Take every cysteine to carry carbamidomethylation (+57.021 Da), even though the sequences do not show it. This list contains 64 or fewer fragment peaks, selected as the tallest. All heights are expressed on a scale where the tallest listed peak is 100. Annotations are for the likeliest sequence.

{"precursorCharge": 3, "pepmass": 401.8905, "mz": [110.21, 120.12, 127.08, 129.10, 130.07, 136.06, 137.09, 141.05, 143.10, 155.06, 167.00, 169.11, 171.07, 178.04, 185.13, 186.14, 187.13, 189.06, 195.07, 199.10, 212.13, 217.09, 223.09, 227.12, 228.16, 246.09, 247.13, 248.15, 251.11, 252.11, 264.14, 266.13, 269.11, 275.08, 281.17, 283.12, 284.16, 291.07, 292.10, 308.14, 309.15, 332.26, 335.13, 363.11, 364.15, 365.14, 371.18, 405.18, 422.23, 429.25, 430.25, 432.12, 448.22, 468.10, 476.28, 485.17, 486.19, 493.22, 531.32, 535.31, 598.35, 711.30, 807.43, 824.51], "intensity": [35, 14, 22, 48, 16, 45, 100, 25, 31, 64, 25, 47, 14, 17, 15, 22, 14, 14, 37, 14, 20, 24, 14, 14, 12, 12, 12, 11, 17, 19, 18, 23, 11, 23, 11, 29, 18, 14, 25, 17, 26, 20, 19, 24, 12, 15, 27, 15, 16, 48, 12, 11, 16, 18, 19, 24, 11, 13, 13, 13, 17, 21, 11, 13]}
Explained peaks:
y1 +K(+8): 155.06
y2 +E: 284.16
y3 +S: 371.18
y4 +N: 485.17
y5 +L: 598.35
y6 +L: 711.30
y7 +L: 824.51
b5: 493.22
y1-H2O: 137.09
y2-H2O: 266.13
b4-NH3: 363.11
y3²⁺ or b2: 186.14
H immonium: 110.21
Plausible peptides:
* ANGHLLLNSEK(+8) (confidence 99%)
PTMs: a heavy SILAC label on K11
Chemical formula: C45[13C]6H86N14[15N]2O17
Monoisotopic mass: 1202.6499 Da
Share of listed intensity explained: 29%

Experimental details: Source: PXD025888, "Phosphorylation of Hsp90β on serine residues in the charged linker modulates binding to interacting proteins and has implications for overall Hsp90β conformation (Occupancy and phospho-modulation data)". This one is from Homo sapiens. For these measurements the instrument was Orbitrap Fusion. The fragment scans are low resolution (about ±0.5 m/z).